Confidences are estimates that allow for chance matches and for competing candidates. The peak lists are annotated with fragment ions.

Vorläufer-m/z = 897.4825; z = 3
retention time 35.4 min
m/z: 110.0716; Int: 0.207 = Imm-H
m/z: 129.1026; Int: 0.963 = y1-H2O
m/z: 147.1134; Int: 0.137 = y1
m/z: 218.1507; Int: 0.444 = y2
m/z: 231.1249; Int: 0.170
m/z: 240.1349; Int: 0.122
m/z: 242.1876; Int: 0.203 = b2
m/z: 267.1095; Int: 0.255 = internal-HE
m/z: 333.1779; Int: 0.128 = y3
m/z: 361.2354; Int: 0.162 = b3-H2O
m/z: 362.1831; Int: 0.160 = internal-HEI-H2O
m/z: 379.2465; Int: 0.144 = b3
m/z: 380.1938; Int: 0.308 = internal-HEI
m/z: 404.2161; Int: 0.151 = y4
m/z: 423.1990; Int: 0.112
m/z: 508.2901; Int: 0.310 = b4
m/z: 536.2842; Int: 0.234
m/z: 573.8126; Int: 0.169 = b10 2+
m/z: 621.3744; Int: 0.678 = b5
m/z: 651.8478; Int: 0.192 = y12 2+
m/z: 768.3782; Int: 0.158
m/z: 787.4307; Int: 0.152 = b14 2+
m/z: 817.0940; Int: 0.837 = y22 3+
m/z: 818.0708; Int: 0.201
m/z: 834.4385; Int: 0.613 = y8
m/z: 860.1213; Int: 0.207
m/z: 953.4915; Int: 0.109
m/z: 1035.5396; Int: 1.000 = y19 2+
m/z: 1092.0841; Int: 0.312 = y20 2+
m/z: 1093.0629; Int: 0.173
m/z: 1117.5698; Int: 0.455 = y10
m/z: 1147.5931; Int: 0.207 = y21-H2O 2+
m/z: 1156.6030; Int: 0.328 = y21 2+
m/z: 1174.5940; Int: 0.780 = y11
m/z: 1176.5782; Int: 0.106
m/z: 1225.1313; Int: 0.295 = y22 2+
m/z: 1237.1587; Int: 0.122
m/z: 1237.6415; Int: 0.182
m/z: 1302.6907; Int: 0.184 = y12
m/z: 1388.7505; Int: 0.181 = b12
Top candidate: IKHEIPAVEELEKGPWPSFVADAK (high)
Modified residues: none
Molecular formula: C125H192N30O36
Precursor mass error: +5.2 ppm
Share of listed intensity explained: 84%
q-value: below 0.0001
Protein match: Dissimilatory sulfite reductase alpha subunit (SAMN02745219_00872, A0A1M6D9M2)
Location: 37-60
Neutral mass: 2689.426 Da
Residues the ladder does not order: I1-K2, P6-E10, L11-E12, P15-W16, P17-V20

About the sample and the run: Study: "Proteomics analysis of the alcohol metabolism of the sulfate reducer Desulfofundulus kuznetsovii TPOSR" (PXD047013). The sample was sourced from Desulfofundulus sp. TPOSR. Experimental condition: strain: TPOSR (DSM 110707); genome: GCF_011393055.1; material: cells; treatment: lactate (20 mM) as electron donor; time: mid-exponential phase. The enzyme used for digestion was trypsin. Fragmentation was carried out by HCD, with Orbitrap Exploris 480 as the instrument.